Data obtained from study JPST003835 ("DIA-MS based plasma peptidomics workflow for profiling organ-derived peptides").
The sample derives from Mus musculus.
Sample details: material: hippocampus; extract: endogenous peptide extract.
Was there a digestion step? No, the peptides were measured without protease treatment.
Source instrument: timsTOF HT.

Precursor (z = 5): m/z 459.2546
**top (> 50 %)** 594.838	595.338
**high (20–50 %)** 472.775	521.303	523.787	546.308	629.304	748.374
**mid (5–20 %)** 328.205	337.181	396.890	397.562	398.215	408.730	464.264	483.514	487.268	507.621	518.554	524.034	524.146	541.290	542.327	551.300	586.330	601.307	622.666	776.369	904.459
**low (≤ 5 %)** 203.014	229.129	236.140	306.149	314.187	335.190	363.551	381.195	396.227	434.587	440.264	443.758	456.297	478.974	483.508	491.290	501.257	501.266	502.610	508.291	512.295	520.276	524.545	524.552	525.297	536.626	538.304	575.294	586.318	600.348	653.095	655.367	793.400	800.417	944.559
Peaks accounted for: 408.730 = y_7^2+ | 944.559 = y_8 +K | 472.775 = y_8^2+ | 546.308 = y_9^2+ +F | 594.838 = y_10^2+ +P | 396.890 = y_10^3+ | 507.621 = y_13^3+ +GFK | 536.626 = y_14^3+ +S | 655.367 = y_5-17 | 464.264 = y_8-17^2+ | 586.318 = y_10-17^2+ | 398.215 = internal PRGS | 595.338 = y_10^2+ isotope
Match: SLPRGSSSGFKPFKSGPPRRF
Match confidence: very likely
Not ruled out: none found
Mass error: +3.4 ppm; Explained intensity: 46%; Bond coverage: 6 of 20; Taxon: Mus musculus; Measured neutral mass: 2291.237 Da